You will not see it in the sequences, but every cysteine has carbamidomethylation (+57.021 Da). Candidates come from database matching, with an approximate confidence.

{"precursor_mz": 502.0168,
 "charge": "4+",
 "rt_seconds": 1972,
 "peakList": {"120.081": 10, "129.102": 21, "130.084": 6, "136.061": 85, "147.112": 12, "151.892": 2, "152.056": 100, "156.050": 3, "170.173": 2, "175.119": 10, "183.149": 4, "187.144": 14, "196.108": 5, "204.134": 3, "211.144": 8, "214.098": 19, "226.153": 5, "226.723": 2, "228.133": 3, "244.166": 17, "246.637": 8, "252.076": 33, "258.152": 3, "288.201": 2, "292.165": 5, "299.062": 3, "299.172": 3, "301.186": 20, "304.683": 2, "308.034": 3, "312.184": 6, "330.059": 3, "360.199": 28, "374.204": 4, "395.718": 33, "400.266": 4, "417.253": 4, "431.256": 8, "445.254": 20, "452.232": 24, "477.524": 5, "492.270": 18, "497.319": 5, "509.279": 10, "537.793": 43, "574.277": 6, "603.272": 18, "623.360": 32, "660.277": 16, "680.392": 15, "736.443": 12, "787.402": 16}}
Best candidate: RTPHVQAVQGPLGS[Phospho]PPKR (confidence 99%)
PTMs: phosphorylation on S14; Molecular formula: C84H142N29O26P; Calculated mass: 2004.0418 Da; Precursor error: -1.9 ppm; Explained intensity: 32%; Bond coverage: 9 of 17; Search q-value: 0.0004; Species: Homo sapiens; Observed mass: 2004.038 Da
Ions assigned:
ion	m/z
b10 2+	537.79
b7 2+	395.72
y6-H3PO4	623.36
b6 2+	360.20
b8 2+	445.25
b4	492.27
y7-H3PO4	736.44
y1	175.12
b9 2+	509.28
b4 2+	246.64
y6-H3PO4 2+	312.18
y4	497.32
precursor-H3PO4 4+	477.52
y8-H3PO4 2+	417.25
y3	400.27
VQA internal	299.17

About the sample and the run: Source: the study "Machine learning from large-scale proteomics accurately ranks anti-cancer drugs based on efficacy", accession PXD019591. The analysed material came from Homo sapiens. Conditions of this sample: material: cancer cell line. Digestion was done with trypsin. The instrument used was Q Exactive Plus.